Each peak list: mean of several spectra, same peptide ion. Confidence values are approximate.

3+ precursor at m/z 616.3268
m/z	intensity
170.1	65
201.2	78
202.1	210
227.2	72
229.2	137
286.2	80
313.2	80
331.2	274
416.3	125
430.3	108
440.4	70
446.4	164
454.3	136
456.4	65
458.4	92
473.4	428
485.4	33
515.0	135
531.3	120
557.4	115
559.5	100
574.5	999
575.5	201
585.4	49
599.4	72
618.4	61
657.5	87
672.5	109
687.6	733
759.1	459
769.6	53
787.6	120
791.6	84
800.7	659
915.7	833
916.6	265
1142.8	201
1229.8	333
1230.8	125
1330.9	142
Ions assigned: 416.3 (y3+), 473.4 (y4+), 574.5 (y5+), 687.6 (y6+), 800.7 (y7+), 915.7 (y8+), 458.4 (y8++), 515.0 (y9++), 1142.8 (y10+), 1229.8 (y11+), 1330.9 (y12+), 759.1 (y13++), 331.2 (b3+), 618.4 (b5+), 286.2 (y2-NH3+), 456.4 (y4-NH3+), 557.4 (y5-NH3+), 313.2 (b3-H2O+), 575.5 (y5+ M+1), 916.6 (y8+ M+1), 1230.8 (y11+ M+1)
Best candidate: SDQWTSNLDLLTGLRK
P(correct): 99%
Chemical formula: C80H131N23O27
Calculated monoisotopic mass: 1845.9585 Da
Cleavages seen: 11 of 15
Order not shown by the fragments: S1-Q3, L14-K16

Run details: Species sampled: Zea mays. Fragment ions were generated by HCD. Low-resolution MS/MS; allow 0.5 m/z on fragment masses.